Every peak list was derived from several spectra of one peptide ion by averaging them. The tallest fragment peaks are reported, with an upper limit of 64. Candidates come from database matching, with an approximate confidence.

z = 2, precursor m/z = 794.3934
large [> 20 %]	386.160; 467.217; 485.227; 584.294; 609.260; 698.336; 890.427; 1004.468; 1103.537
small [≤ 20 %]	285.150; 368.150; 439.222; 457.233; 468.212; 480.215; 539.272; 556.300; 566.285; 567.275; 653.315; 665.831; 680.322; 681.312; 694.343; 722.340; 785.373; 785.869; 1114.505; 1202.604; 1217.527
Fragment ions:
  480.22 y4
  609.26 y5
  722.34 y6
  890.43 y8
  1004.47 y9
  1103.54 y10
  1202.60 y11
  665.83 y12++
  694.34 y13++
  386.16 b4
  485.23 b5
  584.29 b6
  698.34 b7
  368.15 b4-H2O
  467.22 b5-H2O
  566.29 b6-H2O
  567.28 b6-NH3
  680.32 b7-H2O
  681.31 b7-NH3
  457.23 a5
  556.30 a6
  785.37 p-H2O++
  785.87 p-NH3++
  285.15 internal GQV
  468.21 b5-H2O iso1
Proposed peptide: EAGQVVNPALESMSR (confident, 99%)
PTMs: none | Monoisotopic mass: 1586.7723 Da | Intensity explained: 93%

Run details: Source species: Zea mays. Ion dissociation was performed by CID.